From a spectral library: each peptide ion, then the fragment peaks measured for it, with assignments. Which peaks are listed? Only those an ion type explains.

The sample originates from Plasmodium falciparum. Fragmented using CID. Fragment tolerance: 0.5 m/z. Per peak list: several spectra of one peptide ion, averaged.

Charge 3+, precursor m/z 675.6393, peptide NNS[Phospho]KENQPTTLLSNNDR
[566.0 100] (y10^2+)
[718.4 87] (y6)
[518.3 62] (y4)
[895.2 54] (b7)
[754.5 40] (b13^2+)
[719.5 26] (y6 13C)
[932.4 19] (y8)
[705.6 11] (b13-98^2+)
[933.5 11] (y8 13C)
[878.3 9] (b7-17)
[767.2 8] (b6)
[404.4 4] (y3)
Assignment confidence: 0.98

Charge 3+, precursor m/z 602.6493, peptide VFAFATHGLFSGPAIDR
[780.7 100] (y15^2+)
[431.9 62] (y8^2+)
[590.0 59] (b11^2+)
[702.6 59] (b14^2+)
[628.5 57] (y6)
[472.8 56] (b9^2+)
[715.3 54] (y7)
[944.4 43] (b9)
[286.1 38] (y5^2+)
[671.5 35] (y13^2+)
[618.3 33] (b12^2+)
[862.4 29] (y8)
[745.1 29] (y14^2+)
[546.5 25] (b10^2+)
[759.4 21] (b15^2+)
[358.2 20] (y7^2+)
[716.4 19] (y7 13C)
[945.5 19] (b9 13C)
[537.4 18] (b10-18^2+)
[1091.4 18] (b10)
[863.6 18] (y8 13C)
[403.2 17] (y3)
[247.2 17] (b2)
[854.4 15] (y16^2+)
[474.2 14] (y4)
Assignment confidence: 0.99

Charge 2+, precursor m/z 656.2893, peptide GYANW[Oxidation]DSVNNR
[647.6 100] (p-18^2+)
[403.2 69] (y3)
[1020.4 46] (y8)
[704.3 42] (y6)
[589.1 34] (y5)
[793.2 32] (b7-17)
[546.2 31] (y9^2+)
[502.3 30] (y4)
[723.3 22] (b6)
[511.0 21] (y8^2+)
[891.4 17] (b8-18)
[1137.4 14] (b10)
[792.2 12] (b7-18)
Assignment confidence: 0.99